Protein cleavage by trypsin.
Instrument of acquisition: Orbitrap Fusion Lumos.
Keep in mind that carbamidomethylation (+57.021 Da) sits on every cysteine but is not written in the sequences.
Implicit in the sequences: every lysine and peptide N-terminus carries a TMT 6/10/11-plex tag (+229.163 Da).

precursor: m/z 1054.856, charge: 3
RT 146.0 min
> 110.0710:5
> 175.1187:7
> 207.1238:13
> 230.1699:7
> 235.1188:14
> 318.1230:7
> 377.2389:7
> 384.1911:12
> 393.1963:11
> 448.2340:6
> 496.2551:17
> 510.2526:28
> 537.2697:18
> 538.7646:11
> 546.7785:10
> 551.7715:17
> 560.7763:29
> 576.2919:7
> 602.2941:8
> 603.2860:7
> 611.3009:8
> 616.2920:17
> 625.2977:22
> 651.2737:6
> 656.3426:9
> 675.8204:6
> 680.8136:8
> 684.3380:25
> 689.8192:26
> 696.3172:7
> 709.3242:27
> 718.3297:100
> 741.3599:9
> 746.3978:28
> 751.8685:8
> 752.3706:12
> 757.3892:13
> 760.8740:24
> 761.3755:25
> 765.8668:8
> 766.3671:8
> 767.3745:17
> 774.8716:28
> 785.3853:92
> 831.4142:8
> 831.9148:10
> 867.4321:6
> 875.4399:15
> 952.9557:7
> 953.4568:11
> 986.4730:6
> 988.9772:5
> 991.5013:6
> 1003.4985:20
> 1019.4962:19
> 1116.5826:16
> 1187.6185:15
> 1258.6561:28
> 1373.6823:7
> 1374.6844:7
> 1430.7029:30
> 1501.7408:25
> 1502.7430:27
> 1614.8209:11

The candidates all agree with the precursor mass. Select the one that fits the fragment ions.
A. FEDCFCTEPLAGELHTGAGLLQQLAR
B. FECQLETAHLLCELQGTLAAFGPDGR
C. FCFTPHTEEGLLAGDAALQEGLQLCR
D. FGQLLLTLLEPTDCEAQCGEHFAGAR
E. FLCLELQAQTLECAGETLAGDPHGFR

Option: C; peptide: FCFTPHTEEGLLAGDAALQEGLQLCR.

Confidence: very strong, 99%
Peak identities: imm H = 110.0710; y1+ = 175.1187; internal-PH-CO = 207.1238; whole tag = 230.1699; internal-PH = 235.1188; y2-NH3+ = 318.1230; b1+ = 377.2389; y3+ = 448.2340; b6++ = 510.2526; b2+ = 537.2697; b7-H2O++ = 551.7715; b7++ = 560.7763; y4+ = 576.2919; b8-H2O++ = 616.2920; b8++ = 625.2977; internal-PHTEEG = 651.2737; a3+ = 656.3426; b9-H2O++ = 680.8136; b3+ = 684.3380; b9++ = 689.8192; b10-H2O++ = 709.3242; b10++ = 718.3297; y6+ = 746.3978; a4+ = 757.3892; b11-H2O++ = 765.8668; b11-H2O++ isotope = 766.3671; b4-H2O+ = 767.3745; b11++ = 774.8716; b4+ = 785.3853; b12++ = 831.4142; b12++ isotope = 831.9148; y7+ = 875.4399; b15++ = 952.9557; b15++ isotope = 953.4568; y8-NH3+ = 986.4730; a6+ = 991.5013; y8+ = 1003.4985; b6+ = 1019.4962; y9+ = 1116.5826; y10+ = 1187.6185; y11+ = 1258.6561; y12+ = 1373.6823; y12+ isotope = 1374.6844; y13+ = 1430.7029; y14+ = 1501.7408; y14+ isotope = 1502.7430; y15+ = 1614.8209